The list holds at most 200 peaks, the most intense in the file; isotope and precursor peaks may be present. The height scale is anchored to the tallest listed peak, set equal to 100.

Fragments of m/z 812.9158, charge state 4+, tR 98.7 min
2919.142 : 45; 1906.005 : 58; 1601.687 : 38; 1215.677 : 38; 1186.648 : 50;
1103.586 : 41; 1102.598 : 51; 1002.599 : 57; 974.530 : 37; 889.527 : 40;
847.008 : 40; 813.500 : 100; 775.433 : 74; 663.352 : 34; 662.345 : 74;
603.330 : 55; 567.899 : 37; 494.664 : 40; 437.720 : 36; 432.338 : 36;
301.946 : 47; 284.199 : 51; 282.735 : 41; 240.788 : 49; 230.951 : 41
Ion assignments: 603.330 (y(4)), 1102.598 (y(9)), 1215.677 (y(10)), 284.199 (b(3))
Proposed sequence: VLAVNQENEQLMEDYEKLASDLLEWIR
Confidence: weak
Measured neutral mass: 3247.634 Da

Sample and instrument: The specimen is from Homo sapiens. Conditions of this sample: strain: MDA-MB-231; material: conditioned medium (secretome); health: breast cancer; time: 48 h conditioning. The peptides come from proteins digested with trypsin. Measurements were performed with Q Exactive HF as the instrument.